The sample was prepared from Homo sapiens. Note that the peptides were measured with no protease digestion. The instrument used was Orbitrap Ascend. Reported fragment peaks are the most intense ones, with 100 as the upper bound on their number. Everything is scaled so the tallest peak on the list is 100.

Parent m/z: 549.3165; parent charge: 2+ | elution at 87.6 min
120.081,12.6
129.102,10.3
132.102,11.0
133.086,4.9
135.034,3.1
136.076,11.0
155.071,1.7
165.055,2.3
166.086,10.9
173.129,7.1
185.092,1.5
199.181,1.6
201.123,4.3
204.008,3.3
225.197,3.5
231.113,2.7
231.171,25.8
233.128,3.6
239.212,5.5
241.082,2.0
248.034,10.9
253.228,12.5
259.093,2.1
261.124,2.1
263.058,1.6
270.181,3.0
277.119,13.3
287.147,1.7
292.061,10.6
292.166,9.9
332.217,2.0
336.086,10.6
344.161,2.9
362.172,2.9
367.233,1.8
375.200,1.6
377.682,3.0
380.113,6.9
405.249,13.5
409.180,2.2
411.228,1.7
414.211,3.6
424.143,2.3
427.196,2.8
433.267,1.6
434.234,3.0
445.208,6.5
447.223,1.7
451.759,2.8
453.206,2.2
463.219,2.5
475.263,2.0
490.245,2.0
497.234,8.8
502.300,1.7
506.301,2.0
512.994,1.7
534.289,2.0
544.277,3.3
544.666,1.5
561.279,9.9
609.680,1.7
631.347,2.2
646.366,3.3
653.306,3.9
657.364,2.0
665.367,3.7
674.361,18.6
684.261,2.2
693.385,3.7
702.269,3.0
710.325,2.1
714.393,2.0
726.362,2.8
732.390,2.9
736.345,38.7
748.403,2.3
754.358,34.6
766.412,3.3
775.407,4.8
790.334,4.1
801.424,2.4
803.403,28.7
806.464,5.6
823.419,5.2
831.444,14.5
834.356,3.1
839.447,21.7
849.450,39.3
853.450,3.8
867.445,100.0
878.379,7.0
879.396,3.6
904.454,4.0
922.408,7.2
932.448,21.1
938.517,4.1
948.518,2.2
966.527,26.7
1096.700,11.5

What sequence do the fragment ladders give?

The precursor is at m/z 549.3165, its charge is 2+, and its neutral mass is 1096.618 Da.

y ladder, read from the C-terminal end, beginning with water plus a proton (19.018):
y1 132.102: +113.084 = L/I
y2 231.171: +99.069 = V
y3 332.217: +101.046 = T
y4 433.267: +101.050 = T
y6 693.385: +260.118 = possibly L/I + M(+15.99), or P + Y (order not shown)
y7 806.464: +113.079 = L/I
What is left from the last y ion to MH+: 291.16 = possibly K + Y (order not shown)

b series, reading in from the N-terminus, initial value a proton (1.007):
b2 292.166: +291.159 = possibly K + Y (order not shown)
b3 405.249: +113.083 = L/I
b4 502.300: +97.051 = P
b5 665.367: +163.067 = Y
b6 766.412: +101.045 = T
b8 966.527: +200.115 = possibly L/I + S, or T + V (order not shown)
From the final b ion to the full peptide (MH+, water subtracted): 113.09 = L/I

Result: [291.159]LPYTTVL, incomplete where a mass is shown. Any L could be I.

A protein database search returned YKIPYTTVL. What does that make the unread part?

291.159 Da is YK, whose residues add up to 291.158.
Total: 1096.617 Da calculated, 1096.618 Da from the precursor.

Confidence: 0.99
Fragment assignments:
- y1, 132.102
- Y immonium, 136.076
- y2, 231.171
- b2, 292.166
- y3, 332.217
- internal PYT-H2O, 344.161
- internal PYT, 362.172
- b6-NH3 2+, 375.200
- b3, 405.249
- y4, 433.267
- b7 2+, 434.234
- internal PYTT, 463.219
- b8-NH3 2+, 475.263
- b4, 502.300
- b5, 665.367
- y6, 693.385
- b6-H2O, 748.403
- b6, 766.412
- y7, 806.464
- b7-H2O, 849.450
- b8-H2O, 948.518
- b8, 966.527